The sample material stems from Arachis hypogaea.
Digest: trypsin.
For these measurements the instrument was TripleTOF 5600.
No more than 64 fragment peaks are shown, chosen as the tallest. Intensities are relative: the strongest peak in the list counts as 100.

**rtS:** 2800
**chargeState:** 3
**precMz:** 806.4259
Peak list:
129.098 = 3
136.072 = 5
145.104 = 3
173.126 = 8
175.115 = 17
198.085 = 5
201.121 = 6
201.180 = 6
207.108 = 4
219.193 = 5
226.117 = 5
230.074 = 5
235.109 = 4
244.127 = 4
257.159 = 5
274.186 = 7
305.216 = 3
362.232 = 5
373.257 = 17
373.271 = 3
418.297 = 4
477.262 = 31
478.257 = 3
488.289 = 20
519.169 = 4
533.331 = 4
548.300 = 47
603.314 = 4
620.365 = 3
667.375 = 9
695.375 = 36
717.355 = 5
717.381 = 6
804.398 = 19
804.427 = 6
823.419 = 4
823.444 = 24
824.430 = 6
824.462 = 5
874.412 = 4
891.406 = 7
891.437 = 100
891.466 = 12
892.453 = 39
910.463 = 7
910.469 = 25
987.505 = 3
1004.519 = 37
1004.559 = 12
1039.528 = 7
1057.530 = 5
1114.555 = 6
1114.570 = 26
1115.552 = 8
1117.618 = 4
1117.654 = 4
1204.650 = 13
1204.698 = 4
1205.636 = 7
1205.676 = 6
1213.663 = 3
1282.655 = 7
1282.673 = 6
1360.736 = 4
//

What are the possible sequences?
* [iTRAQ8plex]-GDAFQSFGVSLLSSNDDVVR	0.99

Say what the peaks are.
274.186 -> y(2) | 373.257 -> y(3) | 488.289 -> y(4) | 603.314 -> y(5) | 717.355 -> y(6) | 804.398 -> y(7) | 891.406 -> y(8) | 1004.519 -> y(9) | 362.232 -> b(1) | 477.262 -> b(2) | 548.300 -> b(3) | 695.375 -> b(4) | 823.419 -> b(5) | 910.463 -> b(6) | 1057.530 -> b(7) | 1114.555 -> b(8) | 257.159 -> y(2)-17 | 892.453 -> b(6)-18 | 1039.528 -> b(7)-18 | 1282.655 -> b(10)-18 | 667.375 -> a(4) | 235.109 -> SF internal | 305.216 -> cleaved tag | 1115.552 -> b(8) 13C

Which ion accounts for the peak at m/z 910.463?
m/z 910.463, ion b(6), the first 6 residues (GDAFQS), charge 1+.